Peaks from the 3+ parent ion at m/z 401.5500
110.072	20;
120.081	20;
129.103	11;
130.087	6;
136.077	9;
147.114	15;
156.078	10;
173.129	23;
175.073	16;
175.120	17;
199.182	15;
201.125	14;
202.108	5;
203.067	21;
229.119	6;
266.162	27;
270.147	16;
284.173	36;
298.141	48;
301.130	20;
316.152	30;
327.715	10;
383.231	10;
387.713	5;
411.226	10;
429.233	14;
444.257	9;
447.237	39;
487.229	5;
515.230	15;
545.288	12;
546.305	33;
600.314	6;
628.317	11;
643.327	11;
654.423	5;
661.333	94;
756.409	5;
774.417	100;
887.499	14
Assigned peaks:
| m/z | ion |
|---|---|
| 147.11 | y1 +K |
| 284.17 | y2 +H |
| 447.24 | y3 +Y |
| 546.31 | y4 +V |
| 661.33 | y5 +D |
| 774.42 | y6 +I |
| 387.71 | y6 2+ |
| 887.50 | y7 +I |
| 444.26 | y7 2+ |
| 545.29 | y9 2+ +N(+0.98)S |
| 229.12 | b2 +LN(+0.98) |
| 316.15 | b3 +S |
| 429.23 | b4 +I |
| 756.41 | b7 +IDV |
| 129.10 | y1-H2O |
| 130.09 | y1-NH3 |
| 266.16 | y2-H2O |
| 643.33 | y5-H2O |
| 298.14 | b3-H2O |
| 411.23 | b4-H2O |
| 201.13 | a2 |
| 175.07 | internal-N(+0.98)S-CO |
| 203.07 | internal-N(+0.98)S |
| 301.13 | internal-YH |
| 515.23 | internal-DVYH |
| 110.07 | immonium H |
| 136.08 | immonium Y |
Potential peptides:
1. LN(+0.98)SIIDVYHK 90%
Molecular formula: C55H87N13O17
Calculated monoisotopic mass: 1201.6343 Da
Mass error: -5.1 ppm
Intensity explained: 81%
From protein: Protein S100-A8 (S100A8, P05109)
Location: 9-18
Protein's organism: Homo sapiens

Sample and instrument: The biological source of the sample is Homo sapiens. Fragmentation was done with HCD.